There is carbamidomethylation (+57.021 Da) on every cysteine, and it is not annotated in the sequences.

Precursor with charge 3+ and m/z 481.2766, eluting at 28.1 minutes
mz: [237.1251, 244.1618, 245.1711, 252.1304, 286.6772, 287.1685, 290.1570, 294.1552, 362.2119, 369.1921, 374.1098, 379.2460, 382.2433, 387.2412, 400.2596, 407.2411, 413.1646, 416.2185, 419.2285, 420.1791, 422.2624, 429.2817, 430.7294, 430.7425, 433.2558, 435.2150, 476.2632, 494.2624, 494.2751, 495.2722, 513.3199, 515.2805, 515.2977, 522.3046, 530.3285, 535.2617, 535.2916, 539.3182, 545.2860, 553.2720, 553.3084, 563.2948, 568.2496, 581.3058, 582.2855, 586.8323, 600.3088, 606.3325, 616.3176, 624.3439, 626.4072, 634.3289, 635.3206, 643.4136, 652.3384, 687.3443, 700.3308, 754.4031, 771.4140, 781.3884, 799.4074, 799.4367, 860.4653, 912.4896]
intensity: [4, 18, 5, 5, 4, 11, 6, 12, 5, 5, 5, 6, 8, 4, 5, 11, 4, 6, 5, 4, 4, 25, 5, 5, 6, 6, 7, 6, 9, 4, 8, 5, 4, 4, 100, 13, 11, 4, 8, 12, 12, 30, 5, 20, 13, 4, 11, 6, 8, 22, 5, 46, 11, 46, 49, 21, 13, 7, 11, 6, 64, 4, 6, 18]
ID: VHGLSSAFLTGKPK
Posterior probability: 95%
Mods: none
Formula: C66H108N18O18
Calculated mass: 1440.8089 Da
Precursor mass error: -0.6 ppm
Backbone bonds with an ion: 9 of 13
Source protein: DNA polymerase III subunit epsilon (dnaQ, A0A0H3C3K6)
Protein's organism: Caulobacter vibrioides
Measured neutral mass: 1440.808 Da
Order not fixed by the main ion series: V1-G3, G11-K12, P13-K14
Assigned peaks:
244.16  y2
429.28  y4
530.33  y5
643.41  y6
294.16  b3
407.24  b4
494.28  b5
581.31  b6
652.34  b7
799.41  b8
912.49  b9
422.26  y8-H2O²⁺
476.26  b5-H2O
563.29  b6-H2O
634.33  b7-H2O
781.39  b8-H2O
379.25  a4
553.31  a6
624.34  a7
771.41  a8
287.17  internal-TGK
419.23  internal-SAFL

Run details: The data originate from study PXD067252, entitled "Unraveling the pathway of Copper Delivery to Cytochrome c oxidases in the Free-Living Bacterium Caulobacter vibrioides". Source organism: Caulobacter vibrioides NA1000. Proteins were digested with trypsin. The instrument in this experiment was timsTOF Pro.